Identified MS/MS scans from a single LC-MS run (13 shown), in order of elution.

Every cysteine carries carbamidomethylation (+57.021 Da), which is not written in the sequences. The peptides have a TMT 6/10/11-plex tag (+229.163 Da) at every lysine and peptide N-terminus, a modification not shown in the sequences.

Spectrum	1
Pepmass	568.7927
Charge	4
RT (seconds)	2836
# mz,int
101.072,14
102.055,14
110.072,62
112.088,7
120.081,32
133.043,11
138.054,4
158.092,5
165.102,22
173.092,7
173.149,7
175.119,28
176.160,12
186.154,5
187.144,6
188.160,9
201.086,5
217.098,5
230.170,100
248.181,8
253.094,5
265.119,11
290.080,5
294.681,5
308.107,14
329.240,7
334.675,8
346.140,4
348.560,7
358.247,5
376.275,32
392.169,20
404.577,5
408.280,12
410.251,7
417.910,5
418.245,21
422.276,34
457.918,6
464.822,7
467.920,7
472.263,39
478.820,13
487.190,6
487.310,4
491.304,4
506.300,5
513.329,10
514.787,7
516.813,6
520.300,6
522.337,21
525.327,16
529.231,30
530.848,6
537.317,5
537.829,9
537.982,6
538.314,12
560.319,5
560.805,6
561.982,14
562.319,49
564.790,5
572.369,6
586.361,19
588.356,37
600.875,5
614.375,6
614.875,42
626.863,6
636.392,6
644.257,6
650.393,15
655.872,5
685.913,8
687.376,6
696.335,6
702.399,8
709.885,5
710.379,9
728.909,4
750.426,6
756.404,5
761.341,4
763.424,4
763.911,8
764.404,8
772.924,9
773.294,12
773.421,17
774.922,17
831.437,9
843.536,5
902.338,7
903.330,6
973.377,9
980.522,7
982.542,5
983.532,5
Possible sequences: {"KAGQLSQGAAEEDHGCR": "99%"}
Modifications: only the fixed ones | Elemental formula: C87[13C]8H156N28[15N]2O32S | Precursor error: -0.6 ppm | Cleavages seen: 13 of 16
Annotated peaks:
- y1, 175.119
- y3, 392.169
- y4, 529.231
- y4 2+, 265.119
- y5, 644.257
- y6, 773.294
- y7, 902.338
- y8, 973.377
- y8 2+, 487.190
- b3 2+, 358.247
- b4, 843.536
- b4 2+, 422.276
- b5 2+, 478.820
- b6 2+, 522.337
- b7 2+, 586.361
- b8 2+, 614.875
- b9 2+, 650.393
- b10 2+, 685.913
- b11 2+, 750.426
- y1-NH3, 158.092
- b6-H2O 2+, 513.329
- imm(Q), 101.072
- imm(E), 102.055
- imm(H), 110.072
- imm(R-NH3), 112.088
- imm(C(cam)), 133.043
- tag ion, 230.170

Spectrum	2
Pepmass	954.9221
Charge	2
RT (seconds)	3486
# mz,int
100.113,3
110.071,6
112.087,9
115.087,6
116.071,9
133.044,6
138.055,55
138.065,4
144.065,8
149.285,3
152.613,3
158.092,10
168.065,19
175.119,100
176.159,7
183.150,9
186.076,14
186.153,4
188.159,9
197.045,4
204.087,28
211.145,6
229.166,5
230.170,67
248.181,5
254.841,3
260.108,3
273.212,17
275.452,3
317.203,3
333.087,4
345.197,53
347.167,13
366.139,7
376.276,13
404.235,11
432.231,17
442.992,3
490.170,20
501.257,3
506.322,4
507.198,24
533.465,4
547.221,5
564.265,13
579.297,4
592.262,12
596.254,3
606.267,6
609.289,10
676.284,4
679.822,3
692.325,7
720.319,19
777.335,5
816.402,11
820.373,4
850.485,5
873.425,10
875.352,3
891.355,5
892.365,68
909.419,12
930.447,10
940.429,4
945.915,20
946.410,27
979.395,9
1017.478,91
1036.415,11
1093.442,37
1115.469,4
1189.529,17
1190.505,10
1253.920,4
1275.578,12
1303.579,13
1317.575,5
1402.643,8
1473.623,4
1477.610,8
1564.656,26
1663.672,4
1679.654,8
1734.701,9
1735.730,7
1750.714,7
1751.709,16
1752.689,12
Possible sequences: {"DSCQGDSGGPLVCGDR": "99%"}
Modifications: only the fixed ones | Elemental formula: C71[13C]4H122N23[15N]O30S2 | Precursor error: -0.4 ppm | Cleavages seen: 14 of 15
Annotated peaks:
- y1, 175.119
- y3, 347.167
- y4, 507.198
- y5, 606.267
- y7, 816.402
- y8, 873.425
- y9, 930.447
- y10, 1017.478
- y12, 1189.529
- y13, 1317.575
- y14, 1477.610
- y15, 1564.656
- b1, 345.197
- b2, 432.231
- b3, 592.262
- b4, 720.319
- b5, 777.335
- b6, 892.365
- b7, 979.395
- b8, 1036.415
- b9, 1093.442
- b10, 1190.505
- b11, 1303.579
- b12, 1402.643
- y1-NH3, 158.092
- y4-NH3, 490.170
- y11-NH3, 1115.469
- b6-NH3, 875.352
- a1, 317.203
- a2, 404.235
- a3, 564.265
- a4, 692.325
- a11, 1275.578
- prec-H2O 2+, 945.915
- prec-NH3 2+, 946.410
- internal PL-CO, 183.150
- internal PL, 211.145
- internal VC, 260.108
- internal CGD, 333.087
- imm(R-NH3), 112.087
- imm(C(cam)), 133.044
- tag ion, 230.170

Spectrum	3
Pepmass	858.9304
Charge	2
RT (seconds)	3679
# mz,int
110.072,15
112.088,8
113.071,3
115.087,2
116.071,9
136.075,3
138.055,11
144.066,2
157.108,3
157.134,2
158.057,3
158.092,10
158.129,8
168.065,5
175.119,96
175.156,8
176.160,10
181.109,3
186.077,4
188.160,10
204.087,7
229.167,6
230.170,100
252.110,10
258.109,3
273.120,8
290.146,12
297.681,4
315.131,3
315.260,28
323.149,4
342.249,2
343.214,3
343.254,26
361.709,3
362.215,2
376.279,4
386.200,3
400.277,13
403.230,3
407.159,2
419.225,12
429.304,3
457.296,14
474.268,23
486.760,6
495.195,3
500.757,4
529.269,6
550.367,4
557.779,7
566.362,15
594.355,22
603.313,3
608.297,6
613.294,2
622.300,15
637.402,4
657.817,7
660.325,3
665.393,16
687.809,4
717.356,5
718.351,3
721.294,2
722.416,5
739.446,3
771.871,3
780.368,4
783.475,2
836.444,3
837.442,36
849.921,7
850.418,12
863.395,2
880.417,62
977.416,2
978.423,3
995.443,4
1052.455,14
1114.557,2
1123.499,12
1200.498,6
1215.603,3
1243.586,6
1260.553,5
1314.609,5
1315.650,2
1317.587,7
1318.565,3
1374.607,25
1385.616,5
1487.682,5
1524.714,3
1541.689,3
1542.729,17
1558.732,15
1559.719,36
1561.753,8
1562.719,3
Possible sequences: {"IGGHAGDYGGEALDR": "99%"}
Modifications: only the fixed ones | Elemental formula: C70[13C]4H114N21[15N]O25 | Precursor error: +1.9 ppm | Cleavages seen: 14 of 14
Annotated peaks:
- y1, 175.119
- y2, 290.146
- y3, 403.230
- y4, 474.268
- y5, 603.313
- y6, 660.325
- y7, 717.356
- y8, 880.417
- y9, 995.443
- y10, 1052.455
- y11, 1123.499
- y12, 1260.553
- y13, 1317.587
- y14, 1374.607
- y14 2+, 687.809
- b1, 343.254
- b2, 400.277
- b3, 457.296
- b4, 594.355
- b5, 665.393
- b6, 722.416
- b7, 837.442
- b7 2+, 419.225
- b8 2+, 500.757
- b9 2+, 529.269
- b10, 1114.557
- b10 2+, 557.779
- b11, 1243.586
- b11 2+, 622.300
- b12 2+, 657.817
- b14, 1542.729
- b14 2+, 771.871
- y1-H2O, 157.108
- y1-NH3, 158.092
- y2-NH3, 273.120
- y3-NH3, 386.200
- y8-NH3, 863.395
- y9-NH3, 978.423
- b11-H2O 2+, 613.294
- b14-H2O, 1524.714
- a1, 315.260
- a3, 429.304
- a4, 566.362
- a5, 637.402
- a11, 1215.603
- prec-H2O 2+, 849.921
- prec-NH3 2+, 850.418
- internal GGH, 252.110
- internal GEA, 258.109
- internal GGEA, 315.131
- internal GGHA, 323.149
- internal AGDY, 407.159
- imm(H), 110.072
- imm(R-NH3), 112.088
- imm(Y), 136.075
- tag ion, 230.170

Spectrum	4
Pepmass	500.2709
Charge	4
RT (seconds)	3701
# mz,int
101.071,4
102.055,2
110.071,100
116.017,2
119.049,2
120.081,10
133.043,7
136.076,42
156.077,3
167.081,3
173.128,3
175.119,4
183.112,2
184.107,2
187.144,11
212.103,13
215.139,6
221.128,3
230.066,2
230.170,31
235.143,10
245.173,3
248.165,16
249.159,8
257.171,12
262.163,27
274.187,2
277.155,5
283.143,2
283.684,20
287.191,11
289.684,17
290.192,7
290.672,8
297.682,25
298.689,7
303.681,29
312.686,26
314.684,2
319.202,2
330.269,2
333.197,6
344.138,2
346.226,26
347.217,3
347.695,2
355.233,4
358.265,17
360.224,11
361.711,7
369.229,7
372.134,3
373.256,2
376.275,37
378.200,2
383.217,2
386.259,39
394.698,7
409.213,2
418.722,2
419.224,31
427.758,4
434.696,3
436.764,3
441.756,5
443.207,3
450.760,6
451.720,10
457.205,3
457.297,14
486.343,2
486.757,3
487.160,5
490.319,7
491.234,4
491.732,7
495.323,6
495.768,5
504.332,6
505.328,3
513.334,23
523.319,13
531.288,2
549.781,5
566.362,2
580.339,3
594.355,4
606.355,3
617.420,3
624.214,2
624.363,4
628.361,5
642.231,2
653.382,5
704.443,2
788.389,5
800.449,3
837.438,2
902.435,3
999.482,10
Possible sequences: {"GVHTLYVPNCDHK": "99%"}
Modifications: only the fixed ones | Elemental formula: C83[13C]8H142N22[15N]2O24S | Precursor error: -0.7 ppm | Cleavages seen: 12 of 12
Annotated peaks:
- y1, 376.275
- y2, 513.334
- y2 2+, 257.171
- y3, 628.361
- y3 2+, 314.684
- y4, 788.389
- y4 2+, 394.698
- y5, 902.435
- y5 2+, 451.720
- y6, 999.482
- y7 2+, 549.781
- b1, 287.191
- b2, 386.259
- b3, 523.319
- b3 2+, 262.163
- b4, 624.363
- b4 2+, 312.686
- b5 2+, 369.229
- b6 2+, 450.760
- y5-NH3 2+, 443.207
- y6-NH3 2+, 491.732
- b4-H2O, 606.355
- b4-H2O 2+, 303.681
- b5-H2O 2+, 360.224
- b6-H2O 2+, 441.756
- a2, 358.265
- a3, 495.323
- prec-H2O 4+, 495.768
- internal PN-CO, 184.107
- internal TL-CO, 187.144
- internal PN, 212.103
- internal TL, 215.139
- internal LY-CO, 249.159
- internal LY, 277.155
- internal PNC, 372.134
- internal TLY, 378.200
- internal PNCD, 487.160
- internal PNCDH, 624.214
- imm(H), 110.071
- imm(C(cam)), 133.043
- imm(Y), 136.076
- tag ion, 230.170

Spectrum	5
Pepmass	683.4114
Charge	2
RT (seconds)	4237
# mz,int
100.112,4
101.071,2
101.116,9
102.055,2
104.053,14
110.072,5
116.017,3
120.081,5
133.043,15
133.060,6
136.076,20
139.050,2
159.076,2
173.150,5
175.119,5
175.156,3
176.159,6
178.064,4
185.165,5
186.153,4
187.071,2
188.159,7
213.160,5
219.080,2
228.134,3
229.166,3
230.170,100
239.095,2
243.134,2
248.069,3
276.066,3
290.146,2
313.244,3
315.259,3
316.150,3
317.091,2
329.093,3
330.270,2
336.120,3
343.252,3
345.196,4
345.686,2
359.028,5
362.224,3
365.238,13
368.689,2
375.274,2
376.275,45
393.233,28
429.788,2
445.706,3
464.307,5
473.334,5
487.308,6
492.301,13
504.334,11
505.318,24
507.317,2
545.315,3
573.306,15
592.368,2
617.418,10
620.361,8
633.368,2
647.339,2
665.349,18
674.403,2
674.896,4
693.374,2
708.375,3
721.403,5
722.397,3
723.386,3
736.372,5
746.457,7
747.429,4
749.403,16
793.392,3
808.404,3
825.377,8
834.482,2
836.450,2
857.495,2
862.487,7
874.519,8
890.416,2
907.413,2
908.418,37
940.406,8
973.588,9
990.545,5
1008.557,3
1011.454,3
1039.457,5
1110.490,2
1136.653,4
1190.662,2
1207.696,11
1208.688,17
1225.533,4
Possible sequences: {"YVQELQK": "99%"}
Modifications: only the fixed ones | Elemental formula: C57[13C]8H106N12[15N]2O17 | Precursor error: +1.0 ppm | Cleavages seen: 6 of 6
Annotated peaks:
- y1, 376.275
- y2, 504.334
- y3, 617.418
- y4, 746.457
- y5, 874.519
- y6, 973.588
- b1, 393.233
- b2, 492.301
- b3, 620.361
- b4, 749.403
- b5, 862.487
- b6, 990.545
- y2-NH3, 487.308
- y5-NH3, 857.495
- a1, 365.238
- a2, 464.307
- a3, 592.368
- a4, 721.403
- prec-H2O 2+, 674.403
- prec-NH3 2+, 674.896
- imm(Q), 101.071
- imm(E), 102.055
- imm(Y), 136.076
- tag ion, 230.170

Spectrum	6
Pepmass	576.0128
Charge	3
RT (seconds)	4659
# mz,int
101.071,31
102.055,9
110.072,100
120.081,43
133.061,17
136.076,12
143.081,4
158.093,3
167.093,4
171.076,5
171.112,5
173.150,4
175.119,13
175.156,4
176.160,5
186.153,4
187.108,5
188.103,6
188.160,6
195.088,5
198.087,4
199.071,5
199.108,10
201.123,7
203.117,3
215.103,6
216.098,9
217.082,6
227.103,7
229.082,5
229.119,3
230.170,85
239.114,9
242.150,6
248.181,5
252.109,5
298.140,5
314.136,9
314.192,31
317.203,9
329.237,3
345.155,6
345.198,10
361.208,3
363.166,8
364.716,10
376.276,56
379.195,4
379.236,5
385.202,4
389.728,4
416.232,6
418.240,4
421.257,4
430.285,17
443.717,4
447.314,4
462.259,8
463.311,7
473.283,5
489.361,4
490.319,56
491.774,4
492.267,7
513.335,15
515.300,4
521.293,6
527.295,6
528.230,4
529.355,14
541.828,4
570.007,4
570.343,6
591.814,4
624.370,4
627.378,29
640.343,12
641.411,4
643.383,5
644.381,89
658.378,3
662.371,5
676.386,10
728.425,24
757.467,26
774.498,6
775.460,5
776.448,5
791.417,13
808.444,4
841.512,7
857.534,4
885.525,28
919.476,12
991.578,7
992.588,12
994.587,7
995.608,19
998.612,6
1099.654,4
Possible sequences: {"SLVDLQLTHNK": "99%"}
Modifications: only the fixed ones | Elemental formula: C71[13C]8H134N18[15N]2O22 | Precursor error: -1.4 ppm | Cleavages seen: 10 of 10
Annotated peaks:
- y1, 376.276
- y2, 490.319
- y3, 627.378
- y3 2+, 314.192
- y4, 728.425
- y4 2+, 364.716
- y5, 841.512
- y5 2+, 421.257
- y7 2+, 541.828
- b1, 317.203
- b2, 430.285
- b3, 529.355
- b4, 644.381
- b5, 757.467
- b6, 885.525
- b7, 998.612
- b8, 1099.654
- a6, 857.534
- prec-H2O 3+, 570.007
- prec-NH3 3+, 570.343
- internal VD-CO, 187.108
- internal DL-CO, 201.123
- internal VD, 215.103
- internal DL, 229.119
- internal TH, 239.114
- internal LQ, 242.150
- internal HN, 252.109
- imm(Q), 101.071
- imm(H), 110.072
- tag ion, 230.170

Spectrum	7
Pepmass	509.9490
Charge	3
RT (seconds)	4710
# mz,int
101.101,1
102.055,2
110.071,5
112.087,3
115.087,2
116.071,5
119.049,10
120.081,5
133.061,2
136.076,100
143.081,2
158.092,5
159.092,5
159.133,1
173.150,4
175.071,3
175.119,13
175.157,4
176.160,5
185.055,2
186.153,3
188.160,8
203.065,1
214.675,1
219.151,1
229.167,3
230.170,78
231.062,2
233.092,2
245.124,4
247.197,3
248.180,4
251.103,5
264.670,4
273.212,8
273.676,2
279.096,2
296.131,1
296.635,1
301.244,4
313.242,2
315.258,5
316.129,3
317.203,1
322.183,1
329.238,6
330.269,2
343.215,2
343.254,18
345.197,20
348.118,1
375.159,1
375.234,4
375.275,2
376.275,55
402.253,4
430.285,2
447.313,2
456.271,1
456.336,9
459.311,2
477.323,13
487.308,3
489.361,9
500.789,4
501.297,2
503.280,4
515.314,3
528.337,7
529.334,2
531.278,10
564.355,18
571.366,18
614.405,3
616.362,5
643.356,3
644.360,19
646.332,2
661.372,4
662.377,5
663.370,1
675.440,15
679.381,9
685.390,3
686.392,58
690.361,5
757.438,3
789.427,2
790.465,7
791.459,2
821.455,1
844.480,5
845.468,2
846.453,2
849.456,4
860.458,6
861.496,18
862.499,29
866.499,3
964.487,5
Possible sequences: {"LIDDYDSTK": "99%"}
Modifications: only the fixed ones | Elemental formula: C62[13C]8H112N12[15N]2O23 | Precursor error: +1.2 ppm | Cleavages seen: 8 of 8
Annotated peaks:
- y1, 376.275
- y2, 477.323
- y3, 564.355
- y4, 679.381
- b1, 343.254
- b2, 456.336
- b3, 571.366
- b4, 686.392
- b5, 849.456
- b6, 964.487
- y2-H2O, 459.311
- y3-H2O 2+, 273.676
- y4-H2O, 661.372
- a1, 315.258
- a5, 821.455
- internal DS-CO, 175.071
- internal DS-H2O, 185.055
- internal DS, 203.065
- internal DD, 231.062
- internal DY-CO, 251.103
- internal DY, 279.096
- imm(Y), 136.076
- tag ion, 230.170

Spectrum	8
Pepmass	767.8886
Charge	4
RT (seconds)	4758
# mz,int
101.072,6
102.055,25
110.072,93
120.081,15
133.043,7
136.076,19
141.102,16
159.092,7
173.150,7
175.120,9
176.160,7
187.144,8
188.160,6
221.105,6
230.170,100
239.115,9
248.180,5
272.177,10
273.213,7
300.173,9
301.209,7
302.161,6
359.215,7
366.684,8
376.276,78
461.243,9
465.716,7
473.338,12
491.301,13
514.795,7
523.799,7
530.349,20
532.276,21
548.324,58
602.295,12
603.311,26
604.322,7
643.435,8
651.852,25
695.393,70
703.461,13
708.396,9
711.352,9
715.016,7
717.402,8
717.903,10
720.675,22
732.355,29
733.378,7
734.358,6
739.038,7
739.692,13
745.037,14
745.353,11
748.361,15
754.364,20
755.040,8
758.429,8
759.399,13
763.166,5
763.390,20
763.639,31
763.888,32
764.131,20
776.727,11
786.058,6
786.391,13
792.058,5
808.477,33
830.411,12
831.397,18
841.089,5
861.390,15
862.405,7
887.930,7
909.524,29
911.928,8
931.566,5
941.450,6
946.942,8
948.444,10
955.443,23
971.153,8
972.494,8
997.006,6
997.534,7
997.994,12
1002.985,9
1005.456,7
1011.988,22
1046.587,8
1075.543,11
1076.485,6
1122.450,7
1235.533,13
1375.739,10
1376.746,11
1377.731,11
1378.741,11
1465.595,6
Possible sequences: {"ACAAEESGANCDKSLHTLFGDK": "99%"}
Modifications: only the fixed ones | Elemental formula: C121[13C]12H213N32[15N]3O43S2 | Precursor error: -1.9 ppm | Cleavages seen: 19 of 21
Annotated peaks:
- y1, 376.276
- y2, 491.301
- y3, 548.324
- y4, 695.393
- y5, 808.477
- y6, 909.524
- y7, 1046.587
- y7 2+, 523.799
- b1, 301.209
- b2, 461.243
- b3, 532.276
- b4, 603.311
- b5, 732.355
- b6, 861.390
- b7, 948.444
- b8, 1005.456
- b9, 1076.485
- b12, 1465.595
- b13 2+, 911.928
- b14 2+, 955.443
- b15 2+, 1011.988
- b16 3+, 720.675
- b17 3+, 754.364
- b18 3+, 792.058
- b19 3+, 841.089
- y7-H2O 2+, 514.795
- b14-NH3 2+, 946.942
- b15-H2O 2+, 1002.985
- a1, 273.213
- prec-H2O 4+, 763.390
- prec-NH3 4+, 763.639
- internal HT-H2O, 221.105
- internal HT, 239.115
- imm(E), 102.055
- imm(H), 110.072
- imm(F), 120.081
- imm(C(cam)), 133.043
- tag ion, 230.170
- prec-NH3 4+ 13C, 763.888

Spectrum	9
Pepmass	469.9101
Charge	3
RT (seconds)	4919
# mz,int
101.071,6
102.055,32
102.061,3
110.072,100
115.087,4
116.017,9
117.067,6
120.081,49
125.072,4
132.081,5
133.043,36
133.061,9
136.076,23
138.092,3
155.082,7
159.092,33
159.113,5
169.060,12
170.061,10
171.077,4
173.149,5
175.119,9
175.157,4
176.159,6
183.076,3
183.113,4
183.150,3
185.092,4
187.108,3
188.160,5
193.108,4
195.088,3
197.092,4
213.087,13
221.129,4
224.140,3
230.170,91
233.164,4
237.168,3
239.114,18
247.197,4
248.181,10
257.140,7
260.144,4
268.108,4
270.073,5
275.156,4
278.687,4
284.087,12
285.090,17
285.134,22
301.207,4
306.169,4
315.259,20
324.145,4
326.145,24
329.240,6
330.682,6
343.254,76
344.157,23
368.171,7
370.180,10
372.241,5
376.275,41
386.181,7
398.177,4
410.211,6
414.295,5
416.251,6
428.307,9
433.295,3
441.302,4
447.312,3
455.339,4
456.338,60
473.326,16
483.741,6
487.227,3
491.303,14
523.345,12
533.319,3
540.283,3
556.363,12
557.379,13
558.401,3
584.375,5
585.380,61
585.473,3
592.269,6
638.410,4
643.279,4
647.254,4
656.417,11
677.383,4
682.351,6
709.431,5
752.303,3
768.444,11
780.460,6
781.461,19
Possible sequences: {"LLEACTFHTS": "95%"}
Modifications: only the fixed ones | Elemental formula: C59[13C]4H99N14[15N]O19S | Precursor error: +1.3 ppm | Cleavages seen: 6 of 9
Annotated peaks:
- y3, 344.157
- y5, 592.269
- y6, 752.303
- b1, 343.254
- b2, 456.338
- b3, 585.380
- b4, 656.417
- y3-H2O, 326.145
- b4-H2O, 638.410
- a1, 315.259
- internal TFH-H2O, 368.171
- internal TFH, 386.181
- internal TFHT, 487.227
- imm(E), 102.055
- imm(H), 110.072
- imm(F), 120.081
- imm(C(cam)), 133.043
- tag ion, 230.170

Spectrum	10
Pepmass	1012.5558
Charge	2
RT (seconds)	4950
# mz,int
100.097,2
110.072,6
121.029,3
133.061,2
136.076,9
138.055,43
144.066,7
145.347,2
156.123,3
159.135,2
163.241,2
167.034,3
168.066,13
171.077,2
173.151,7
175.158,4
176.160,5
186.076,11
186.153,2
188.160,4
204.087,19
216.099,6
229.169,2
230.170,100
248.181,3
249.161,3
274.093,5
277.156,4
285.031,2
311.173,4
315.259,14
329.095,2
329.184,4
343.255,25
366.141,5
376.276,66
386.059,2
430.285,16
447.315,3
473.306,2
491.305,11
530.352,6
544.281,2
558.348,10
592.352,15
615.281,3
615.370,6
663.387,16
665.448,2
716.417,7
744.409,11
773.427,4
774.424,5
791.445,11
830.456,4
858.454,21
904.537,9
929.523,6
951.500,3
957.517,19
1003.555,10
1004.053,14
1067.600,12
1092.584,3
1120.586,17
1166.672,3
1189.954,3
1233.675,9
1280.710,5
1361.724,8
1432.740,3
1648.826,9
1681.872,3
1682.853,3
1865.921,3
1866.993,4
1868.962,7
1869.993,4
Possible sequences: {"LSQGENVYLQATDK": "99%"}
Modifications: only the fixed ones | Elemental formula: C83[13C]8H148N20[15N]2O29 | Precursor error: -1.0 ppm | Cleavages seen: 13 of 13
Annotated peaks:
- y1, 376.276
- y2, 491.305
- y3, 592.352
- y4, 663.387
- y5, 791.445
- y6, 904.537
- y7, 1067.600
- y8, 1166.672
- y9, 1280.710
- y13, 1681.872
- b1, 343.255
- b2, 430.285
- b3, 558.348
- b4, 615.370
- b5, 744.409
- b6, 858.454
- b7, 957.517
- b8, 1120.586
- b9, 1233.675
- b10, 1361.724
- b11, 1432.740
- b13, 1648.826
- y5-H2O, 773.427
- y5-NH3, 774.424
- a1, 315.259
- a3, 530.352
- a5, 716.417
- a6, 830.456
- a7, 929.523
- a8, 1092.584
- prec-H2O 2+, 1003.555
- prec-NH3 2+, 1004.053
- internal SQ, 216.099
- internal YL-CO, 249.161
- internal YL, 277.156
- imm(Y), 136.076
- tag ion, 230.170

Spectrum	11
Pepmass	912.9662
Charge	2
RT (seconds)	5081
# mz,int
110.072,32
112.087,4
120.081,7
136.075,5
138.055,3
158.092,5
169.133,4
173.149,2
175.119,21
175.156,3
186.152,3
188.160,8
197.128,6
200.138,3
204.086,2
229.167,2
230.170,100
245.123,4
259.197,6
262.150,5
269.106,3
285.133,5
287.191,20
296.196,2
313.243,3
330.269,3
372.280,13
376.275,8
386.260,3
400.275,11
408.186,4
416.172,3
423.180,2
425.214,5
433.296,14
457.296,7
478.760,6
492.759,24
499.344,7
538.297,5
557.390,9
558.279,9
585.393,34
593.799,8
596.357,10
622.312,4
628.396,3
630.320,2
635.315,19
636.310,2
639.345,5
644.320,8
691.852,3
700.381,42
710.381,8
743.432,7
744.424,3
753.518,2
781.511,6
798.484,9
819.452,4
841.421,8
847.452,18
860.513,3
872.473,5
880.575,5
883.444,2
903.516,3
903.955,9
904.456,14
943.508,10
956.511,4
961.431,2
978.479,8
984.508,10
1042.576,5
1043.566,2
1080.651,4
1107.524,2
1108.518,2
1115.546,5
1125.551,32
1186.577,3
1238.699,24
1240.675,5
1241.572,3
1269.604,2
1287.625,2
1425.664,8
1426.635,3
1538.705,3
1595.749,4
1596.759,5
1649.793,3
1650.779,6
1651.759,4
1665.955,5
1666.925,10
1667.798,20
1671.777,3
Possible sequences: {"GLGQDFHMATLYSR": "99%"}
Modifications: only the fixed ones | Elemental formula: C78[13C]4H126N21[15N]O23S | Precursor error: -0.7 ppm | Cleavages seen: 12 of 13
Annotated peaks:
- y1, 175.119
- y2, 262.150
- y3, 425.214
- y4, 538.297
- y5, 639.345
- y6, 710.381
- y7, 841.421
- y8, 978.479
- y9, 1125.551
- y12, 1425.664
- b1, 287.191
- b2, 400.275
- b3, 457.296
- b5, 700.381
- b6, 847.452
- b7, 984.508
- b7 2+, 492.759
- b8, 1115.546
- b8 2+, 558.279
- b9, 1186.577
- b9 2+, 593.799
- b10, 1287.625
- b10 2+, 644.320
- y1-NH3, 158.092
- y2-NH3, 245.123
- y3-NH3, 408.186
- y5-NH3, 622.312
- y9-NH3, 1108.518
- b10-H2O 2+, 635.315
- b11-H2O 2+, 691.852
- a1, 259.197
- a2, 372.280
- a6, 819.452
- a7, 956.511
- prec-H2O 2+, 903.955
- prec-NH3 2+, 904.456
- internal HM, 269.106
- internal FH, 285.133
- internal FHM, 416.172
- imm(H), 110.072
- imm(R-NH3), 112.087
- imm(F), 120.081
- imm(Y), 136.075
- tag ion, 230.170

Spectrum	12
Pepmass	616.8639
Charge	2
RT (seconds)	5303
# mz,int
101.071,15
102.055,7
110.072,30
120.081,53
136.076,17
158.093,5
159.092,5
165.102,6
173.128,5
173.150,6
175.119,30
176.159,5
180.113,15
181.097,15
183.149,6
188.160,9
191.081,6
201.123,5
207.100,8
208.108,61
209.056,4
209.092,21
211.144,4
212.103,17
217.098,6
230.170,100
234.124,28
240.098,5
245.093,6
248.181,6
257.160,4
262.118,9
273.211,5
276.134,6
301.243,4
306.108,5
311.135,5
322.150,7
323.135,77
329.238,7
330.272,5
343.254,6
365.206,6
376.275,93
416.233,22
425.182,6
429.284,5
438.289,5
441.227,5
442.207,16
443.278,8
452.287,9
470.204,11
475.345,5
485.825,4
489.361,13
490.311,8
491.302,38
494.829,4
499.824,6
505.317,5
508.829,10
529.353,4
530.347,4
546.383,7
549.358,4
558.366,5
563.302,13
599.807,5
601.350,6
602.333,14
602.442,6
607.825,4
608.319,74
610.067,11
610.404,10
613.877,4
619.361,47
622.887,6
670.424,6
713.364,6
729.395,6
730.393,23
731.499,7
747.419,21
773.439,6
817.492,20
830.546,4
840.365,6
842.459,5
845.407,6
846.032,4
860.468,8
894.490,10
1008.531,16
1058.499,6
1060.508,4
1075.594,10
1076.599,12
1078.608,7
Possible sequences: {"ADFPLSVVR": "90%"}
Modifications: only the fixed ones | Elemental formula: C54[13C]4H94N13[15N]O15 | Precursor error: +0.4 ppm | Cleavages seen: 5 of 8
Annotated peaks:
- y1, 175.119
- y6, 670.424
- y7, 817.492
- b2, 416.233
- b3, 563.302
- b5, 773.439
- b6, 860.468
- y1-NH3, 158.093
- y2-NH3, 257.160
- b6-H2O, 842.459
- a1, 273.211
- imm(F), 120.081
- tag ion, 230.170

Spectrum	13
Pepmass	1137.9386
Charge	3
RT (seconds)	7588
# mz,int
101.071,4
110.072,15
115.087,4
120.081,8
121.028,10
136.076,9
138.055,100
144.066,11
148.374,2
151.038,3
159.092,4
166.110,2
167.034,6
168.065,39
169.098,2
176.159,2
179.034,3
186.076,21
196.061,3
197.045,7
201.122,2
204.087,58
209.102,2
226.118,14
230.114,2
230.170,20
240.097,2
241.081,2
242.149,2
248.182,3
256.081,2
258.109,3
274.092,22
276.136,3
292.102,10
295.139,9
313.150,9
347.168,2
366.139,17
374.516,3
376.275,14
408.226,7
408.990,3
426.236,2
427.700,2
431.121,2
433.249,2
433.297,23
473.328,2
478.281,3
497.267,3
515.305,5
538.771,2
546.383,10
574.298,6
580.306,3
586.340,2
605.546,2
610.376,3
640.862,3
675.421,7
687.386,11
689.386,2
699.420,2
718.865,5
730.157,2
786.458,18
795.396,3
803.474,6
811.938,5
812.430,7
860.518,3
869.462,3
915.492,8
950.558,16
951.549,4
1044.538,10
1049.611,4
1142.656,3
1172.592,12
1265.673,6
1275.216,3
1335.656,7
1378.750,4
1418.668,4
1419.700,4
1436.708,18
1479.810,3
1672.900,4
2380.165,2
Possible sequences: {"TNEIVEEQYTPQSLATLESVFQELGK": "99%"}
Modifications: only the fixed ones | Elemental formula: C146[13C]8H245N33[15N]2O51 | Precursor error: +2.3 ppm | Cleavages seen: 17 of 25
Annotated peaks:
- y1, 376.275
- y2, 433.297
- y3, 546.383
- y4, 675.421
- y5, 803.474
- y6, 950.558
- y7, 1049.611
- y9, 1265.673
- y11, 1479.810
- b3, 574.298
- b4, 687.386
- b5, 786.458
- b6, 915.492
- b7, 1044.538
- b8, 1172.592
- b9, 1335.656
- b10, 1436.708
- b10-NH3, 1419.700
- internal PQS-H2O, 295.139
- internal PQS, 313.150
- internal PQSL, 426.236
- internal PQSLA, 497.267
- imm(Q), 101.071
- imm(F), 120.081
- imm(Y), 136.076
- tag ion, 230.170

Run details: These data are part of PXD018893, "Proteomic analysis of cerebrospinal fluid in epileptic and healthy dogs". Species sampled: Canis lupus familiaris. Experimental condition: material: cerebrospinal fluid. Protease used: trypsin. Instrument = Q Exactive Plus.